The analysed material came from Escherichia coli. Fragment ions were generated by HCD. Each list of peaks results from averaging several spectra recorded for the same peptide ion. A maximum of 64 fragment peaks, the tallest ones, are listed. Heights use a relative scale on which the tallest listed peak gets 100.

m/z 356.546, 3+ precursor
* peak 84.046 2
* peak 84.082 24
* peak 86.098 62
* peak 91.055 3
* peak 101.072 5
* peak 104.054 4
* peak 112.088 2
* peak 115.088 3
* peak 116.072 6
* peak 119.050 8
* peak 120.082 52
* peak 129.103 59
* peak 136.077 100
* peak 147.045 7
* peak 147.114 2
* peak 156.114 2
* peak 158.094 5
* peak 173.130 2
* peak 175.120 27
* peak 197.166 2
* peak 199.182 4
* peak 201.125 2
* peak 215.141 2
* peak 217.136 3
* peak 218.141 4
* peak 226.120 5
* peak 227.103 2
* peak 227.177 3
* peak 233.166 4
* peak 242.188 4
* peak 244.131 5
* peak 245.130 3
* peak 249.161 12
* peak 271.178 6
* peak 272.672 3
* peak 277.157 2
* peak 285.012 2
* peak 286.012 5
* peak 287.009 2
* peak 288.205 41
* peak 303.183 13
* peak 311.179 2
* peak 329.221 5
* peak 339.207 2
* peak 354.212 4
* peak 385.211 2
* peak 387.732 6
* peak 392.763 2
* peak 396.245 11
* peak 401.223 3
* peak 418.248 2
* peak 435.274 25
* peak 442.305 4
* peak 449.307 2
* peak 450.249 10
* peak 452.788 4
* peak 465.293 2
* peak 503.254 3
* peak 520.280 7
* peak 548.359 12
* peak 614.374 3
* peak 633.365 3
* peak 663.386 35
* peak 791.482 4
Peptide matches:
#1 YLKDLFLR - secure
PTMs: none; Monoisotopic mass: 1066.6175 Da; Explained intensity: 70%; Backbone bonds with an ion: 7 of 7; Residues whose order the peaks leave open: none
Explained peaks:
mz,ion
175.120,y1
288.205,y2
435.274,y3
218.141,y3²⁺
548.359,y4
663.386,y5
791.482,y6
396.245,y6²⁺
452.788,y7²⁺
277.157,b2
520.280,b4
633.365,b5
158.094,y1-NH3
271.178,y2-NH3
418.248,y3-NH3
387.732,y6-NH3²⁺
503.254,b4-NH3
249.161,a2
242.188,internal LK
244.131,internal KD
84.082,Imm-K-NH3
86.098,Imm-L/I
112.088,Imm-R-NH3
120.082,Imm-F
136.077,Imm-Y